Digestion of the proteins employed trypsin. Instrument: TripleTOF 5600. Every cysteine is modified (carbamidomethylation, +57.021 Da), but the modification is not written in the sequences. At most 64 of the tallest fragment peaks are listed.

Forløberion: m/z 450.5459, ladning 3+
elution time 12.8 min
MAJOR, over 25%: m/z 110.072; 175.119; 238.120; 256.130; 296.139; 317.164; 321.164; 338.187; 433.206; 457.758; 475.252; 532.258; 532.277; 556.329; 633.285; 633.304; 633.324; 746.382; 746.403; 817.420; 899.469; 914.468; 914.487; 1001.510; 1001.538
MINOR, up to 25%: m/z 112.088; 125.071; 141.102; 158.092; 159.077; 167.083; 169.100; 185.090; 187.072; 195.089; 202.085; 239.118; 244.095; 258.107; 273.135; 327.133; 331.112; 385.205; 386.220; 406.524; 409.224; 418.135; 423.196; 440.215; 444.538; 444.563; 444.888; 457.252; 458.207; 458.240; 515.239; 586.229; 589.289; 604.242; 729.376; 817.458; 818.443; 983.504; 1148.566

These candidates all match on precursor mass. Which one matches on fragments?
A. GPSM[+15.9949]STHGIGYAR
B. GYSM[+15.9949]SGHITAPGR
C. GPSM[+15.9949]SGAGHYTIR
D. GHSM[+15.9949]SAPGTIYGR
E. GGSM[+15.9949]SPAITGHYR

E (GGSM[+15.9949]SPAITGHYR).

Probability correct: 99%
Peaks accounted for: 175.119: y1+ | 338.187: y2+ | 475.252: y3+ | 238.120: y3++ | 532.258: y4+ | 633.304: y5+ | 317.164: y5++ | 746.403: y6+ | 817.420: y7+ | 409.224: y7++ | 914.487: y8+ | 457.758: y8++ | 1001.510: y9+ | 1148.566: y10+ | 202.085: b3+ | 604.242: b7+ | 158.092: y1-NH3+ | 321.164: y2-NH3+ | 458.207: y3-NH3+ | 515.239: y4-NH3+ | 729.376: y6-NH3+ | 983.504: y9-H2O+ | 331.112: b4-H2O+ | 418.135: b5-H2O+ | 586.229: b7-H2O+ | 444.538: precursor-H2O+++ | 444.888: precursor-NH3+++ | 141.102: int(PA-CO) | 159.077: int(TG) | 167.083: int(SP-H2O) | 169.100: int(PA) | 185.090: int(SP) | 195.089: int(GH) | 256.130: int(SPA) | 296.139: int(TGH) | 110.072: imm H | 112.088: imm R-NH3